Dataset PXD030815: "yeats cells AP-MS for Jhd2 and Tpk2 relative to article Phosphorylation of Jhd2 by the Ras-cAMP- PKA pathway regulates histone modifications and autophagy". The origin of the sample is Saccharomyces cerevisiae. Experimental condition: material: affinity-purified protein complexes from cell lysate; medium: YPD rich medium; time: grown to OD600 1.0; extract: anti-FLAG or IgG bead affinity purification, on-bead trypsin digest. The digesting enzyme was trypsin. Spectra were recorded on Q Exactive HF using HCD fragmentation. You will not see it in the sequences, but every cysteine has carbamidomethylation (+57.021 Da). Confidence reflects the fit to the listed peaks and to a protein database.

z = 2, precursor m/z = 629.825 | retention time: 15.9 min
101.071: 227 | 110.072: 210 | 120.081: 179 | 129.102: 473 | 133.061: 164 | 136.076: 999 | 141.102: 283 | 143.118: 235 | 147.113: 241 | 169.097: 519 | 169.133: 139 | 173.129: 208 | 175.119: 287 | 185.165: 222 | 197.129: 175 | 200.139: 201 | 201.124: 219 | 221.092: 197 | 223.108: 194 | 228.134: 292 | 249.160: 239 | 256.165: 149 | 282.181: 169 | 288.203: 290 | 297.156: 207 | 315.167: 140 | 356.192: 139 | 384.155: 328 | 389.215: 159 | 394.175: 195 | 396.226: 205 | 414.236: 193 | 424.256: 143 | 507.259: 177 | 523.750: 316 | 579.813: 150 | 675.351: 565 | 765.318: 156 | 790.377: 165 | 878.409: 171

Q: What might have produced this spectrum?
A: LNQLDPALCSK, probability 99%

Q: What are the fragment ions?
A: 101.071: Q immonium; 129.102: y(1)-18; 147.113: y(1); 200.139: a(2); 228.134: b(2); 356.192: b(3); 394.175: y(3); 507.259: y(4); 675.351: y(6); 790.377: y(7)